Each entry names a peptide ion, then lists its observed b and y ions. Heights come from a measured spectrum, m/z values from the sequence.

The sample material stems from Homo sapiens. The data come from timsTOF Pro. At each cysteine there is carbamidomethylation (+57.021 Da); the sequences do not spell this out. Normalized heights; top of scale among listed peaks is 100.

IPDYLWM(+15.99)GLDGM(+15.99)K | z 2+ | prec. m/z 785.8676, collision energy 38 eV
211.144:78.8 <b2>
326.171:81.2 <b3>
351.170:96.5 <y3>
466.197:88.2 <y4>
489.234:85.9 <b4>
602.318:56.5 <b5>
636.302:85.9 <y6>
783.338:100.0 <y7>
788.398:61.2 <b6>
969.417:24.7 <y8>
992.455:27.1 <b8>
1245.564:14.1 <y10>
1360.591:31.8 <y11>
1457.644:47.1 <y12>

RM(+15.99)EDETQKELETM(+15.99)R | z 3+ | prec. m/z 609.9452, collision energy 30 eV
274.610:77.3 <b4++>
322.154:37.0 <y2>
423.202:9.2 <y3>
433.186:30.2 <b3>
461.737:84.9 <y7++>
525.766:52.1 <y8++>
548.213:50.4 <b4>
552.245:47.1 <y4>
582.253:100.0 <b9++>
638.796:71.4 <b10++>
640.811:19.3 <y10++>
665.329:41.2 <y5>
677.256:59.7 <b5>
698.325:37.0 <y11++>
703.317:48.7 <b11++>
753.841:68.1 <b12++>
778.304:61.3 <b6>
794.371:61.3 <y6>
827.358:65.5 <b13++>
906.362:31.1 <b7>
922.466:59.7 <y7>
1034.457:54.6 <b8>
1050.525:16.8 <y8>

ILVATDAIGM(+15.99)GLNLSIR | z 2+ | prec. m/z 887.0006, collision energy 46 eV
227.175:89.4 <b2>
326.244:58.6 <b3>
375.235:100.0 <y3>
397.281:51.0 <b4>
488.319:53.9 <y4>
498.329:89.4 <b5>
602.362:63.5 <y5>
613.356:52.9 <b6>
684.393:67.3 <b7>
715.446:49.0 <y6>
772.468:51.9 <y7>
797.477:64.4 <b8>
854.498:10.6 <b9>
919.503:51.0 <y8>
976.524:60.6 <y9>
1089.609:40.4 <y10>
1160.646:24.0 <y11>
1275.673:51.9 <y12>
1376.720:26.9 <y13>
1398.766:64.4 <b14>
1447.757:43.3 <y14>

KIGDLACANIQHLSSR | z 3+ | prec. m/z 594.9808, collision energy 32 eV
300.167:28.8 <y5++>
349.183:20.6 <y3>
414.235:45.9 <b4>
415.215:16.7 <b8++>
420.738:46.4 <y7++>
462.267:100.0 <y4>
472.237:32.6 <b9++>
513.278:33.1 <y9++>
527.319:30.5 <b5>
528.779:31.8 <b10++>
593.293:18.9 <y10++>
598.356:26.6 <b6>
599.326:84.6 <y5>
628.812:33.5 <y11++>
661.338:18.5 <b12++>
685.354:21.9 <y12++>
727.385:45.1 <y6>
742.867:33.9 <y13++>
758.387:18.9 <b7>
771.378:36.1 <y14++>
827.920:17.6 <y15++>
829.424:22.3 <b8>
840.469:45.5 <y7>
943.467:11.2 <b9>
954.512:14.6 <y8>
1025.549:48.9 <y9>
1056.551:11.2 <b10>
1184.609:9.4 <b11>
1185.579:21.5 <y10>
1256.616:6.0 <y11>

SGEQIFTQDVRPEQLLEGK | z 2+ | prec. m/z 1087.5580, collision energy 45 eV
204.134:70.3 <y2>
333.177:100.0 <y3>
402.162:85.2 <b4>
446.261:27.7 <y4>
515.246:25.7 <b5>
559.345:11.9 <y5>
687.404:51.5 <y6>
913.499:11.9 <y8>
1006.448:92.1 <b9>
1069.600:32.7 <y9>
1105.516:25.7 <b10>
1168.668:21.8 <y10>
1283.695:20.8 <y11>

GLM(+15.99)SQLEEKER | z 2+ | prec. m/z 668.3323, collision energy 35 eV
318.148:76.9 <b3>
533.239:100.0 <b5>
561.299:32.2 <y4>
690.342:39.7 <y5>
775.365:63.6 <b7>
803.426:33.9 <y6>
931.484:54.5 <y7>
1018.516:40.5 <y8>
1165.552:38.8 <y9>

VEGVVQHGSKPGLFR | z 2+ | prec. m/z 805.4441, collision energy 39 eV
229.118:100.0 <b2>
286.140:28.6 <b3>
322.187:57.1 <y2>
385.208:78.6 <b4>
484.277:35.7 <b5>
492.293:46.4 <y4>
589.346:89.3 <y5>
612.335:45.2 <b6>
749.394:11.9 <b7>
804.473:34.5 <y7>
806.416:51.2 <b8>
861.494:59.5 <y8>
893.448:69.0 <b9>
998.553:61.9 <y9>
1021.543:32.2 <b10>
1126.612:72.6 <y10>
1225.680:67.9 <y11>
1381.770:14.3 <y13>